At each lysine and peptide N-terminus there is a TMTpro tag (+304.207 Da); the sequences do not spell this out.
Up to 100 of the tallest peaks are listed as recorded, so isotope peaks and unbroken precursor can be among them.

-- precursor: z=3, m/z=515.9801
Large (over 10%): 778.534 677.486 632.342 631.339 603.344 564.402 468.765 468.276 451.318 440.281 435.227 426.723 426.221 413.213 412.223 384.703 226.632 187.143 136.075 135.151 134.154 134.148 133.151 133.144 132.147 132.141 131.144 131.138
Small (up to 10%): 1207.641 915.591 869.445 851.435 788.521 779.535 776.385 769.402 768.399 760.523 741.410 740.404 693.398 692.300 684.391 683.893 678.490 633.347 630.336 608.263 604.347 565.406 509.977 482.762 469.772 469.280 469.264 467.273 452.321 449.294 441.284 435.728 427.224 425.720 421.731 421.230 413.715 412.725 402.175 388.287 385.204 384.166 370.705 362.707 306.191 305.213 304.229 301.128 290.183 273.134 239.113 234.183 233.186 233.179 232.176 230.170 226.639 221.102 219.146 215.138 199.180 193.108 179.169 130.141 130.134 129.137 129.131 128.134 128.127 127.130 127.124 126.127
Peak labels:
| m/z | ion |
|---|---|
| 631.34 | b_2+ |
| 134.15 | reporter |
| 133.15 | reporter |
| 131.14 | reporter |
| 132.15 | reporter |
| 134.15 | reporter |
| 131.14 | reporter |
| 468.28 | b_1+ |
| 132.14 | reporter |
| 133.14 | reporter |
| 451.32 | y_1+ |
| 135.15 | reporter |
| 564.40 | y_2+ |
| 426.22 | b_4-H2O++ |
| 384.70 | b_3++ |
| 632.34 | b_2+ M+1 |
| 677.49 | y_3+ |
| 603.34 | a_2+ |
| 136.08 | Y immonium |
| 435.23 | b_4++ |
| 426.72 | b_4-H2O++ M+1 |
| 778.53 | y_4+ |
| 187.14 | TL-CO internal |
| 440.28 | a_1+ |
| 452.32 | y_1+ M+1 |
| 385.20 | b_3++ M+1 |
| 565.41 | y_2+ M+1 |
| 305.21 | intact tag |
| 435.73 | b_4++ M+1 |
| 301.13 | YH internal |
| 768.40 | b_3+ |
| 130.14 | reporter |
| 678.49 | y_3+ M+1 |
| 449.29 | y_5-H2O++ |
| 469.28 | b_1+ M+1 |
| 604.35 | a_2+ M+1 |
| 130.13 | reporter |
| 740.40 | a_3+ |
| 221.10 | HT-H2O internal |
| 129.14 | reporter |
| 239.11 | HT internal |
| 509.98 | precursor-H2O+++ |
| 128.13 | reporter |
| 126.13 | reporter |
| 482.76 | b_5-H2O++ |
| 215.14 | TL internal |
| 633.35 | b_2+ M+2 |
| 779.54 | y_4+ M+1 |
| 427.22 | b_4-H2O++ M+2 |
| 128.13 | reporter |
| 769.40 | b_3+ M+1 |
| 129.13 | reporter |
| 441.28 | a_1+ M+1 |
| 127.13 | reporter |
| 127.12 | reporter |
| 273.13 | YH-CO internal |
| 760.52 | y_4-H2O+ |
| 402.18 | YHT internal |
| 384.17 | YHT-H2O internal |
| 869.45 | b_4+ |
| 851.44 | b_4-H2O+ |
| 741.41 | a_3+ M+1 |
| 915.59 | y_5+ |
Sequences that fit:
#1 YYHTLIK (near certain)
From protein: Titin (Ttn, A2ASS6) | Location: 33314-33320 | Order not fixed by the main ion series: none

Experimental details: Organism of origin: Mus musculus. The sample: material: tibialis anterior muscle; fraction: 30. enzyme=trypsin. Mass spectrometer: Orbitrap Exploris 480. Fragmentation method: HCD.